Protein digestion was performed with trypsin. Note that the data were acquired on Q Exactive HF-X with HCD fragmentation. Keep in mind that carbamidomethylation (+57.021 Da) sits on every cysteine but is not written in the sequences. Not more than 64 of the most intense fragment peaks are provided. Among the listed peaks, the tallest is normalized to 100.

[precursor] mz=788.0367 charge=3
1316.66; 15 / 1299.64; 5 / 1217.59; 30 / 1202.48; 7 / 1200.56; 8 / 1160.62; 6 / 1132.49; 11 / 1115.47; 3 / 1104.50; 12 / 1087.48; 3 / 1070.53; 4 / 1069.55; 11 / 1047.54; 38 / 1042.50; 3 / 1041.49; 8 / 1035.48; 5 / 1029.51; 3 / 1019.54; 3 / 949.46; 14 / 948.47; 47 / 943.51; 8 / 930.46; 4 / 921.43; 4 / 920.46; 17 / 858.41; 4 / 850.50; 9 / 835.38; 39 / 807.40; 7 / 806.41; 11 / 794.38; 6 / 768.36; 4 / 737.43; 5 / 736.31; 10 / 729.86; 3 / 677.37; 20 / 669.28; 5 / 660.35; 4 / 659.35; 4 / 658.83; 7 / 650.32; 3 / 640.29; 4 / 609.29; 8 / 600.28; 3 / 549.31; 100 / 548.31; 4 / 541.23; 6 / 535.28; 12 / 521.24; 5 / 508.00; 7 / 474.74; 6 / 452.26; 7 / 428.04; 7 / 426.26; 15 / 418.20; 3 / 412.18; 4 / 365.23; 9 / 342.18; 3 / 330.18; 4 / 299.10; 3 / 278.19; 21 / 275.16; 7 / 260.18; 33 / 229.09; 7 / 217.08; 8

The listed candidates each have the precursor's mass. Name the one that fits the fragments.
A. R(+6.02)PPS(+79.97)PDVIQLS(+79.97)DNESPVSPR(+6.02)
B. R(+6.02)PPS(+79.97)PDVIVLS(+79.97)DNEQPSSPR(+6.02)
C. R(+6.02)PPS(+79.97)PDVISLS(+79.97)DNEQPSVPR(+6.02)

Choose B, R(+6.02)PPS(+79.97)PDVIVLS(+79.97)DNEQPSSPR(+6.02).

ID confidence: confident, 99%
Peak annotations: 278.19 = y2; 365.23 = y3; 452.26 = y4; 549.31 = y5; 275.16 = y5++; 677.37 = y6; 806.41 = y7; 920.46 = y8; 1035.48 = y9; 1202.48 = y10; 260.18 = b2; 736.31 = b6; 835.38 = b7; 418.20 = b7++; 948.47 = b8; 474.74 = b8++; 1047.54 = b9; 1160.62 = b10; 660.35 = y6-NH3; 330.18 = y6-H2O++; 1104.50 = y10-H3PO4; 1217.59 = y11-H3PO4; 1316.66 = y12-H3PO4; 658.83 = y12-H3PO4++; 426.26 = b4-H3PO4; 850.50 = b8-H3PO4; 930.46 = b8-H2O; 729.86 = b13-H3PO4++; 794.38 = b14-H3PO4++; 858.41 = b15-H3PO4++; 1042.50 = b19-H3PO4++; 1019.54 = a9